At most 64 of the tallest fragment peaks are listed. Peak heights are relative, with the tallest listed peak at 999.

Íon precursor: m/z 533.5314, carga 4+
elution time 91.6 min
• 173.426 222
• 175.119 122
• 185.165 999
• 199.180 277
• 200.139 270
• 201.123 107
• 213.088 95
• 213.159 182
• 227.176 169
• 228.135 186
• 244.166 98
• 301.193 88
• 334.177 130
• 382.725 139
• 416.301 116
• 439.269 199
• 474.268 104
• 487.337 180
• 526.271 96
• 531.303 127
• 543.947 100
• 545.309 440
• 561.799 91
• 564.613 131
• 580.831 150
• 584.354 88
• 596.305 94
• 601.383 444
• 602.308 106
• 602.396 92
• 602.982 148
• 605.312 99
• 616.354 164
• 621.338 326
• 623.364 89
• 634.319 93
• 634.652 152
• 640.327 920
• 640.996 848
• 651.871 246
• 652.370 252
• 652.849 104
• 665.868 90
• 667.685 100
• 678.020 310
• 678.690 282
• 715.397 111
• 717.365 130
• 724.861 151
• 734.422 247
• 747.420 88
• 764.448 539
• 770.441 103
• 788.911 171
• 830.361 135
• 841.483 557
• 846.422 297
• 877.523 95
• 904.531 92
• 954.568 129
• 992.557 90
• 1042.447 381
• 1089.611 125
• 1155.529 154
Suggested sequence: VINLDKDS[Formyl]EPDIYNAIKR (85%) / another sequence or form (15%)
Modifications: formylation on S8 | Calculated mass: 2130.0957 Da | Cleavages seen: 14 of 17 | Precursor neutral mass: 2130.096 Da
Ions assigned:
185.165 → a2
640.327 → y16(3+)
764.448 → y6
601.383 → y5
545.309 → y9(2+)
678.020 → y17(3+)
846.422 → y14(2+)
200.139 → y3-17(2+)
439.269 → y7(2+)
228.135 → internal IN
213.159 → b2
487.337 → y4
788.911 → y13(2+)
724.861 → y12(2+)
382.725 → y6(2+)
564.613 → y14(3+)
1089.611 → y9
175.119 → y1
416.301 → y3
602.308 → y15(3+)
526.271 → y13(3+)
213.088 → internal PD
877.523 → y7
992.557 → y8
301.193 → y5(2+)
584.354 → y5-17
747.420 → y6-17

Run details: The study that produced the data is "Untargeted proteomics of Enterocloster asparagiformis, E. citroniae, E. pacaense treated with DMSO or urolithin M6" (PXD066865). The sample was digested using trypsin. Acquisition was done on Orbitrap Fusion.